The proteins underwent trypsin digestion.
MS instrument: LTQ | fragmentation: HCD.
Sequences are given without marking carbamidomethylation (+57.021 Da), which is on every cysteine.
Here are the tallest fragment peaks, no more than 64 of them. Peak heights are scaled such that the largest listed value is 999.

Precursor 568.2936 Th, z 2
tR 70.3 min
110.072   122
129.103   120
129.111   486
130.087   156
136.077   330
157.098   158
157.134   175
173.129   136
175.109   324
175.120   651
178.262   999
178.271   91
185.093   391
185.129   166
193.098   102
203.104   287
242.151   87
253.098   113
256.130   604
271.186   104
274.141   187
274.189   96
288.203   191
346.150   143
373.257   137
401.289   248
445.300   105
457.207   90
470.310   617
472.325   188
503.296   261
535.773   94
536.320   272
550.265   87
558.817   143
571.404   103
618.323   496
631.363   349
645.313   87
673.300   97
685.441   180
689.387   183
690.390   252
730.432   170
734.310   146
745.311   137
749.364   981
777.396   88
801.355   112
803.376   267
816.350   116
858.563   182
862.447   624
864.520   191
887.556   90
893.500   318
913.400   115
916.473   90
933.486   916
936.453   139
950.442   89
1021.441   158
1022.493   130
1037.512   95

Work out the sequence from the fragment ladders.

Given a precursor m/z of 568.2936 and a charge of 2+, the neutral mass equals 1134.573 Da.

Here is the y series, read from the C-terminus and starting from water plus a proton (19.018):
y1 175.120: +156.102 = R
y2 288.203: +113.083 = L/I
y4 503.296: +215.093 = a gap that fits N + T, or Q + S (order open)
y5 618.323: +115.027 = D
y6 749.364: +131.041 = M
y7 862.447: +113.083 = L/I
y8 933.486: +71.039 = A
The last y ion falls 202.09 short of MH+, which corresponds to a gap that fits A + M, or T + T (order open)

b series from the N-terminal end, starting value H+ (1.007):
b2 203.104: +202.097 = a gap that fits A + M, or T + T (order open)
b3 274.141: +71.037 = A

Putting the steps together: [202.097 Da]ALMD[215.093 Da]LR. This is not a full sequence. L = Leu or Ile.

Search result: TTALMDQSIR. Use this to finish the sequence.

202.097: TT, 202.095 by calculation
215.093: QS, 215.091 by calculation
The peptide's calculated mass is 1134.570 Da.

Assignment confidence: 0.99
Fragment annotation: [(175.120, "y1"), (288.203, "y2"), (503.296, "y4"), (618.323, "y5"), (749.364, "y6"), (862.447, "y7"), (933.486, "y8"), (203.104, "b2"), (274.141, "b3"), (185.093, "b2-H2O"), (256.130, "b3-H2O"), (175.109, "a2")]